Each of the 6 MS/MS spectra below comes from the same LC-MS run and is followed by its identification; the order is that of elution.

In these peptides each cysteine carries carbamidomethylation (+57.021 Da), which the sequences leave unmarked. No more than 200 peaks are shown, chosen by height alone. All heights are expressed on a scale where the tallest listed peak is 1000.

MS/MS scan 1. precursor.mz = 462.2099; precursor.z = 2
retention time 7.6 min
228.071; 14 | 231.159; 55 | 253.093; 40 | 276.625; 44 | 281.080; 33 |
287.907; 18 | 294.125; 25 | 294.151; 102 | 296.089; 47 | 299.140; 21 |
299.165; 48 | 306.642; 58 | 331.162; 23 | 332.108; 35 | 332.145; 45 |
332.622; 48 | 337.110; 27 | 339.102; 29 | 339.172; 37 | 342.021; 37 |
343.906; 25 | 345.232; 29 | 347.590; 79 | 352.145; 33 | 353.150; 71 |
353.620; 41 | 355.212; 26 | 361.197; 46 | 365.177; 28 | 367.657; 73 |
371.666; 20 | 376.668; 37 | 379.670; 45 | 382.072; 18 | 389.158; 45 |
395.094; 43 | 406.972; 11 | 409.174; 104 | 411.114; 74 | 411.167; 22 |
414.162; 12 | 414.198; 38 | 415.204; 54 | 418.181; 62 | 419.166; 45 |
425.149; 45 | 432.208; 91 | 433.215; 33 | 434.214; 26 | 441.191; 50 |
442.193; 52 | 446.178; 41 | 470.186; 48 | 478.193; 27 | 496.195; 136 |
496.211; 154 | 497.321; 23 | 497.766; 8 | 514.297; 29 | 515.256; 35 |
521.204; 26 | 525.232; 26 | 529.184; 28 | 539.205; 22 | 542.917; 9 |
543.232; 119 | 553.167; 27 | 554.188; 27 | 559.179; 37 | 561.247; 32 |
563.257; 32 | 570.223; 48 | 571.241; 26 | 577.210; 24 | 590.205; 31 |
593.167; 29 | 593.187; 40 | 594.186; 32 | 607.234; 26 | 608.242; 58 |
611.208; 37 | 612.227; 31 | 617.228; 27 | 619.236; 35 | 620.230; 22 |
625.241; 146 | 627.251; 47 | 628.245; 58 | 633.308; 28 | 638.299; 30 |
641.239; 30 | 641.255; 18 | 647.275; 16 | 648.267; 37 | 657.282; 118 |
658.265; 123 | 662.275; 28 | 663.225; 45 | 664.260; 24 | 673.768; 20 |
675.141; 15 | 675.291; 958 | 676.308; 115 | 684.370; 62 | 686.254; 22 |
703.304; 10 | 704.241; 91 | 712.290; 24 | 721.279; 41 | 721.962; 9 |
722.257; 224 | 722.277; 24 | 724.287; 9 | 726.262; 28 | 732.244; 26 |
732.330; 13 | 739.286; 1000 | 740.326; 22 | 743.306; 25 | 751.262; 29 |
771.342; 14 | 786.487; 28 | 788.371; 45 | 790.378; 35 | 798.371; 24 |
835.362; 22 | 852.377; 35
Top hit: AINESDM(ox)K
Reliability: 0.99
Identified fragments: 739.29 is y6, 675.29 is y6-CH4SO, 722.26 is y6-NH3, 496.21 is y4, 625.24 is y5, 409.17 is y3, 294.15 is y2, 432.21 is y4-CH4SO, 418.18 is y7-NH3++, 299.17 is b3, 721.28 is y6-H2O, 332.11 is internal ESD, 852.38 is y7, 433.22 is y4-CH4SO isotope, 561.25 is y5-CH4SO, 478.19 is y4-H2O, 607.23 is y5-H2O, 722.28 is y6-H2O isotope, 835.36 is y7-NH3

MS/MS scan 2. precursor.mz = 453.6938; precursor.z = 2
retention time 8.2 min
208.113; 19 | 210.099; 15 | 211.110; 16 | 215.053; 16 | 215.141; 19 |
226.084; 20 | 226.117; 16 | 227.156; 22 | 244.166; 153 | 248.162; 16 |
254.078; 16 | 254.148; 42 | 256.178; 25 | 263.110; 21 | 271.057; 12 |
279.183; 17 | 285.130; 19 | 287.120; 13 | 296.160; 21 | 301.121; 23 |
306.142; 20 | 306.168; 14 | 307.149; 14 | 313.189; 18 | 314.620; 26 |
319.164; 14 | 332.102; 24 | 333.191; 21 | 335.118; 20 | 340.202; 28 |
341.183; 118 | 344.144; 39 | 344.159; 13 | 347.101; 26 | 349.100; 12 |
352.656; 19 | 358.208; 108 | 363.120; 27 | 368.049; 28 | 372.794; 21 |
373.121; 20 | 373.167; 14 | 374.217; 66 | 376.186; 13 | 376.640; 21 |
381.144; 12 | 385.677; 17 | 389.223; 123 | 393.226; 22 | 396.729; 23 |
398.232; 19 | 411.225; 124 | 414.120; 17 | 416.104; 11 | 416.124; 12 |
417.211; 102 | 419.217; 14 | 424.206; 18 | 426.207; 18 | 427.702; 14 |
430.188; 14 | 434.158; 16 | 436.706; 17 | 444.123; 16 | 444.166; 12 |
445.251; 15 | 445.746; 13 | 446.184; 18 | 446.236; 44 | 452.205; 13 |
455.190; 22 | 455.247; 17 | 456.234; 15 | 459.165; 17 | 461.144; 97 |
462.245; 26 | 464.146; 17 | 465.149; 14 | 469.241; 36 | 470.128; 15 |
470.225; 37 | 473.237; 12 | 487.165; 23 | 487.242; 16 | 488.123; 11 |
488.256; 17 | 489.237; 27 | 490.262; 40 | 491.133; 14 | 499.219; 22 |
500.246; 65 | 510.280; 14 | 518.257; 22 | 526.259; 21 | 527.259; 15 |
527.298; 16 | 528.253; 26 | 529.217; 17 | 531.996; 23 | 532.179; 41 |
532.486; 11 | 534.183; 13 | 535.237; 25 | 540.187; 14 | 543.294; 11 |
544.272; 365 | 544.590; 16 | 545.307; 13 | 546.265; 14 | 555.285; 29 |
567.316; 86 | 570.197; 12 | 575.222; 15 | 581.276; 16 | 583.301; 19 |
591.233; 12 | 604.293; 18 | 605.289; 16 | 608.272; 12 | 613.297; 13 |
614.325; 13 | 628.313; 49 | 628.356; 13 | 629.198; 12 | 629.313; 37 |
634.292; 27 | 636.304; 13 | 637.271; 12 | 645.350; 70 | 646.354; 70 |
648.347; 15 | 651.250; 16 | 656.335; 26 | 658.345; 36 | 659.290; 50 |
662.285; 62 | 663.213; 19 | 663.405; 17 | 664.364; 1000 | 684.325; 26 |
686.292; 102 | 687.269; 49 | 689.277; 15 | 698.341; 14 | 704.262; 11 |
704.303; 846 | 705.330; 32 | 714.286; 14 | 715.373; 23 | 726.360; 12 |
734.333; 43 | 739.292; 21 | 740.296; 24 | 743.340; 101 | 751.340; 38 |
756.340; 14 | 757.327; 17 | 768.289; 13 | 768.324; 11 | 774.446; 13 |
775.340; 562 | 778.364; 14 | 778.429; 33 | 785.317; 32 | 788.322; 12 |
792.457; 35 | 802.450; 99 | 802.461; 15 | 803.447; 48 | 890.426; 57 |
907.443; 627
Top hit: MACGENPK
Reliability: 0.99
Identified fragments: 704.30 is y6, 775.34 is y7, 544.27 is y5, 244.17 is y2, 341.18 is y3-NH3, 358.21 is y3, 686.29 is y6-H2O, 461.14 is internal CGEN, 344.14 is y6-NH3++, 470.23 is y4-NH3, 469.24 is y4-H2O, 363.12 is b3, 347.10 is internal CGE, 526.26 is y5-H2O, 335.12 is a3, 352.66 is y6++, 757.33 is y7-H2O, 527.26 is y5-H2O isotope
Likely also present: NKPGVYTK (2+, m/z 453.76): 248.16 is y2, 411.23 is y3, 567.32 is y5, 664.36 is y6, 792.46 is y7

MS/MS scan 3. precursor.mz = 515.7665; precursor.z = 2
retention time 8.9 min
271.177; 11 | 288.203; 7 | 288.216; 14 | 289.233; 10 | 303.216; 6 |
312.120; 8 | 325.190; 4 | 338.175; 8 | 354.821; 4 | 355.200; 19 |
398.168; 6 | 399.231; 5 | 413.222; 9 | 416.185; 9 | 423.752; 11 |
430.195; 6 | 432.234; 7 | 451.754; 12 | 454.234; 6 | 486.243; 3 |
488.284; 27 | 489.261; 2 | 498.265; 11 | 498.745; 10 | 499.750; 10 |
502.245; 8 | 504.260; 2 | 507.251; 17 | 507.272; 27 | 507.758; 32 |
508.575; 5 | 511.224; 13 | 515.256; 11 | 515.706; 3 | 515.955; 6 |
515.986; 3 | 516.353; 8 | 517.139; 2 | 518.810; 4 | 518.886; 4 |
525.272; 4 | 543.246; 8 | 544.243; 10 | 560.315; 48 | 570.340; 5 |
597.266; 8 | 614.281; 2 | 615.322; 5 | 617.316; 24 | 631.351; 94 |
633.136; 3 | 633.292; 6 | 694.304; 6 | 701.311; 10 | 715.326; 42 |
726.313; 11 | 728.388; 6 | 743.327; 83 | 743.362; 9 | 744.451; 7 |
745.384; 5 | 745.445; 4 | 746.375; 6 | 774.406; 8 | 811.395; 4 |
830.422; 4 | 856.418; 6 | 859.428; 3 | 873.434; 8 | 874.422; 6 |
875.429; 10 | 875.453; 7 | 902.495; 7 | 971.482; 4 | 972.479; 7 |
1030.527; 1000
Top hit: REQEAELR
Reliability: 0.90
Identified fragments: 1030.53 is precursor, 743.33 is b6, 488.28 is y4, 617.32 is y5, 507.25 is precursor-NH3++, 271.18 is y2-NH3, 515.26 is a4, 726.31 is b6-NH3, 597.27 is b5-NH3, 543.25 is b4, 288.20 is y2, 874.42 is y7, 856.42 is b7, 745.38 is y6, 399.23 is y3-H2O, 614.28 is b5

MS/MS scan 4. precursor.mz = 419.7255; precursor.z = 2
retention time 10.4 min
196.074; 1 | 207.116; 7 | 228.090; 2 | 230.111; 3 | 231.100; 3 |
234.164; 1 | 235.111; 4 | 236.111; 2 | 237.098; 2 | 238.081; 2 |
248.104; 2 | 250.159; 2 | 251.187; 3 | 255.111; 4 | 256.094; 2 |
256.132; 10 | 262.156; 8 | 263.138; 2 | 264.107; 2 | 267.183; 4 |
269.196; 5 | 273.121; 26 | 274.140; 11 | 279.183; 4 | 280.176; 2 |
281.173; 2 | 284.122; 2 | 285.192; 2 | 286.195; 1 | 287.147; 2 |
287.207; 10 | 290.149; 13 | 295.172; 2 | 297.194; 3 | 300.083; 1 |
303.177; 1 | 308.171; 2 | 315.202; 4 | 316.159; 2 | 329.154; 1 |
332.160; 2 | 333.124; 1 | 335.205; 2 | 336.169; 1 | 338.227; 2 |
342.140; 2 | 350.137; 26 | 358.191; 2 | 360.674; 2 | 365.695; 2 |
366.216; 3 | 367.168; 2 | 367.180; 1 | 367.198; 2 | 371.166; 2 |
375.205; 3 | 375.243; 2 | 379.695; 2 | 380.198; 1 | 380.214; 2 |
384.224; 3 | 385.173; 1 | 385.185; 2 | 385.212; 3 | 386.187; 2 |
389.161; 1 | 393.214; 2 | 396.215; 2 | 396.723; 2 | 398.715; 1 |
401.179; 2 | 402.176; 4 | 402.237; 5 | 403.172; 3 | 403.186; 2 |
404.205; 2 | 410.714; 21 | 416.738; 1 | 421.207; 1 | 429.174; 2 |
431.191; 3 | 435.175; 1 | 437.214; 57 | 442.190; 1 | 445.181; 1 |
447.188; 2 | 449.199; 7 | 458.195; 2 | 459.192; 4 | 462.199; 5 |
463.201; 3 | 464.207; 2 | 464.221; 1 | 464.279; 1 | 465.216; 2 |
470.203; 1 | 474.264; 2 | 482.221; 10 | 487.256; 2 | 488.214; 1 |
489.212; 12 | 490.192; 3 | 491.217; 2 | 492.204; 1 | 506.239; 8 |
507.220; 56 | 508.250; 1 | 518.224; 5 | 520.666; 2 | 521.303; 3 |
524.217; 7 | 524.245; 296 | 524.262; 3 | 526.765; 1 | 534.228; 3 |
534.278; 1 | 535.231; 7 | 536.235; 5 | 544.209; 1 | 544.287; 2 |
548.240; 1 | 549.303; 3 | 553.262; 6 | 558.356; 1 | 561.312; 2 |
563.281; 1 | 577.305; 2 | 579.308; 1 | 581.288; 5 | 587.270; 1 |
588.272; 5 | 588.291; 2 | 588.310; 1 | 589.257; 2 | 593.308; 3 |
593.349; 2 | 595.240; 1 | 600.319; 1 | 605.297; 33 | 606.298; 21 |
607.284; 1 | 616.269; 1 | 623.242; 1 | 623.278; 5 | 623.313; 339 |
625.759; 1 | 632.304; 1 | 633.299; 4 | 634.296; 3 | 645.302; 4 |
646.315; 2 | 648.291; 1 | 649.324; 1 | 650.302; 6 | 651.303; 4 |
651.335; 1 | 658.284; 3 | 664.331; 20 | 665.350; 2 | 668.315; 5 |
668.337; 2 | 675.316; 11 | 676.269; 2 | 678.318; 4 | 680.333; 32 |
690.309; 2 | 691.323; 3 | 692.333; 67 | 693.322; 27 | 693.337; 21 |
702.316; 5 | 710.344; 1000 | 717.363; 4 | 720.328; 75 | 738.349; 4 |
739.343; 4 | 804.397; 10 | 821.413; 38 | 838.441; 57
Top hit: KSVSFDR
Reliability: 0.99
Identified fragments: 710.34 is y6, 623.31 is y5, 524.25 is y4, 692.33 is y6-H2O, 838.44 is precursor, 437.21 is y3, 507.22 is y4-NH3, 605.30 is y5-H2O, 693.32 is y6-NH3, 273.12 is y2-NH3, 350.14 is internal SFD, 410.71 is precursor-H2O++, 693.34 is y6-H2O isotope, 606.30 is y5-H2O isotope, 664.33 is b6, 290.15 is y2, 274.14 is internal SVS, 287.21 is a3, 506.24 is y4-H2O, 449.20 is internal VSFD, 402.24 is b4, 315.20 is b3, 385.21 is b4-NH3, 297.19 is b3-H2O, 384.22 is b4-H2O, 549.30 is b5, 646.32 is b6-H2O, 421.21 is internal SVSF

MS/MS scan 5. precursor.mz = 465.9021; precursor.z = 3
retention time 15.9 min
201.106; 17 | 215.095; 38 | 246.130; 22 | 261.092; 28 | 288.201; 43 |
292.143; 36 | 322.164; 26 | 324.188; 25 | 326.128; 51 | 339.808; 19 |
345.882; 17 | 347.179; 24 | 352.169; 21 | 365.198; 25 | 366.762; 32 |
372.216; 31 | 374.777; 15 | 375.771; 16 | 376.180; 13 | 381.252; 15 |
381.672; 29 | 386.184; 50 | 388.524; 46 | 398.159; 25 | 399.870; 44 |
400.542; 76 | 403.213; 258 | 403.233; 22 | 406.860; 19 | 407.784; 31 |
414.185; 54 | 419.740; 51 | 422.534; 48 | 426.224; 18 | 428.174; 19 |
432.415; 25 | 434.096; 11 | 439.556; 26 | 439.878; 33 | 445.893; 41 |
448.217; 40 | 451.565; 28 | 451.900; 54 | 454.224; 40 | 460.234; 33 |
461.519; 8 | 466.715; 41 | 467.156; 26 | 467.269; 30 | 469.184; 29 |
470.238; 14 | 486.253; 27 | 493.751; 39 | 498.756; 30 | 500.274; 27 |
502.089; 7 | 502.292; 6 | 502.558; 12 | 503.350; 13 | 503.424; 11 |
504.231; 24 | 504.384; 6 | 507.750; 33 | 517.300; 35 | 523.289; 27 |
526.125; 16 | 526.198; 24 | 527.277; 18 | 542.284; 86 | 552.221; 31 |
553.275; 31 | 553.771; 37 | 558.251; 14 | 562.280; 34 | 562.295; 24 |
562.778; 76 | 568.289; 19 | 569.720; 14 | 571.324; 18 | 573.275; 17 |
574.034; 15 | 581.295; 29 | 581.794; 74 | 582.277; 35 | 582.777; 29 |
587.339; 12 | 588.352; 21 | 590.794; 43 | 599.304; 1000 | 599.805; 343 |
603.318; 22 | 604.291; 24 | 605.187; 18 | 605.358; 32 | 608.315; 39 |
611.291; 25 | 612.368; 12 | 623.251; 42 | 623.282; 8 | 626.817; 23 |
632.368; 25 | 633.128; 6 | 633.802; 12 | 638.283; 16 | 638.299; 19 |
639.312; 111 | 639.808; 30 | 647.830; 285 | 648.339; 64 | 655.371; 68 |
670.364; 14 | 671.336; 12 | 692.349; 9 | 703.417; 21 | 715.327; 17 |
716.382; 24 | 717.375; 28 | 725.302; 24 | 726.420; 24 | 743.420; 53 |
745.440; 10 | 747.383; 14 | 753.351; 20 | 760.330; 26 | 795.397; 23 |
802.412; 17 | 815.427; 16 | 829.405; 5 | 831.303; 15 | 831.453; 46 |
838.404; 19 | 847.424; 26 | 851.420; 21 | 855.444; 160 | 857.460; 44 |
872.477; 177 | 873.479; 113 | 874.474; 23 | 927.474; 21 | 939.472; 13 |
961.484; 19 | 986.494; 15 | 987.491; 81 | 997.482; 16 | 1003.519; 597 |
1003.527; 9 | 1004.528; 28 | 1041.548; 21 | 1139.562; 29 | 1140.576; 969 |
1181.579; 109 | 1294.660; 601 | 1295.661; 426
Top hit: TPGHMEAIRPMR
Reliability: 0.99
Identified fragments: 599.30 is y10++, 1140.58 is y9, 1294.66 is y11, 1003.52 is y8, 1295.66 is y11 isotope, 599.81 is y10++ isotope, 647.83 is y11++, 403.21 is y3, 872.48 is y7, 855.44 is y7-NH3, 873.48 is y7 isotope, 639.31 is y11-NH3++, 542.28 is y4-NH3, 655.37 is y5-NH3, 326.13 is internal GHM, 386.18 is y3-NH3, 399.87 is y10+++, 590.79 is y10-NH3++, 493.75 is y8-NH3++, 292.14 is internal PGH, 562.28 is y9-NH3++, 460.23 is precursor-NH3+++, 552.22 is internal PGHME, 639.81 is y11-NH3++ isotope, 469.18 is internal HMEA, 261.09 is internal ME, 1004.53 is y8 isotope, 986.49 is y8-NH3

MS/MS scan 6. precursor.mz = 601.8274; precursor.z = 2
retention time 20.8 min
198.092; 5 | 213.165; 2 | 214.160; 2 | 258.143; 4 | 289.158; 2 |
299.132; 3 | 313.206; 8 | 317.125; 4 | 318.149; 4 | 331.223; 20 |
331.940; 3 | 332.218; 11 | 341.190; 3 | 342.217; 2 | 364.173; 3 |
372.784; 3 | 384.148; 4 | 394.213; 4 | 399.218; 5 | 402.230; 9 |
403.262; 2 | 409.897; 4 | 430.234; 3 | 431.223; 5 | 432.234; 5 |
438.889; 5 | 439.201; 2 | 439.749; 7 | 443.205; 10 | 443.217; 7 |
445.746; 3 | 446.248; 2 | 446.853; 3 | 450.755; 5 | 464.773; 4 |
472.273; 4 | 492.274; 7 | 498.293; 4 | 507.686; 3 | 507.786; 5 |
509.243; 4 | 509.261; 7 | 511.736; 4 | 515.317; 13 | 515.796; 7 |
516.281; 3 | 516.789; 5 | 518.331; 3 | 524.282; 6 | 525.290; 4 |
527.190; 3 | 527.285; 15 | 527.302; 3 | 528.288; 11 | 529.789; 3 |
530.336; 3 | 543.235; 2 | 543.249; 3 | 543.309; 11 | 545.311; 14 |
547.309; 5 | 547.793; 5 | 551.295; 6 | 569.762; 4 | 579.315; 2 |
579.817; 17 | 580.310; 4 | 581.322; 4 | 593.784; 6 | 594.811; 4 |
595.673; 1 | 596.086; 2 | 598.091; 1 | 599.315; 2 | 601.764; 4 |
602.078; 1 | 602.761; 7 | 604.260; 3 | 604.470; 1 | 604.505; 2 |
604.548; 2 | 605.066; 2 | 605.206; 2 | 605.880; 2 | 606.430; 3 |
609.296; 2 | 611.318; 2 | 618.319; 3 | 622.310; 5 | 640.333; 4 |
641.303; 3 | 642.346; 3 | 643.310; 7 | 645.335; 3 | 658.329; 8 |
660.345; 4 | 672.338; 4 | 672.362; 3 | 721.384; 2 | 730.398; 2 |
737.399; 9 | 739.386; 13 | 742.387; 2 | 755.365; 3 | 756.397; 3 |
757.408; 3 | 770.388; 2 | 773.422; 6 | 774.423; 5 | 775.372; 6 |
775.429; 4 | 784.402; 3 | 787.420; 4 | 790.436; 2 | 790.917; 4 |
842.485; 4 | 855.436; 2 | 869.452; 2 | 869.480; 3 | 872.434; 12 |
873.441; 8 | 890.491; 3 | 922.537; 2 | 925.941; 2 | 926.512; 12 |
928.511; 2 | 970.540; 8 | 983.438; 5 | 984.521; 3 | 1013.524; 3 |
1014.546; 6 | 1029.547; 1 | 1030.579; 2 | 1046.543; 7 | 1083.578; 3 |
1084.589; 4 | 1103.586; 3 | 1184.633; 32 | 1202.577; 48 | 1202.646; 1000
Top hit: TASGILDVDRR
Reliability: 0.90
Identified fragments: 1202.65 is precursor, 331.22 is y2, 545.31 is y4, 739.39 is b8-H2O, 515.32 is a6, 926.51 is y8-NH3, 872.43 is b9, 543.31 is b6, 873.44 is b9 isotope, 658.33 is b7, 643.31 is y5-NH3, 515.80 is y9++, 773.42 is y6, 551.30 is y10++, 774.42 is y6 isotope, 472.27 is y8++, 660.35 is y5, 775.43 is y6 2nd isotope, 1084.59 is y10-NH3, 640.33 is b7-H2O, 1013.52 is y9-NH3, 869.48 is y7-NH3, 299.13 is b4-H2O, 1083.58 is y10-H2O, 527.30 is y4-H2O, 430.23 is b5, 756.40 is y6-NH3, 757.41 is b8, 1030.58 is y9

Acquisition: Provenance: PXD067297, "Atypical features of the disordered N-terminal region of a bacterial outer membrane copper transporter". In terms of species, the sample is from Caulobacter vibrioides NA1000. Conditions of this sample: strain: NA1000; medium: PYE. Protease for the digest: trypsin. The instrument in this experiment was timsTOF Pro.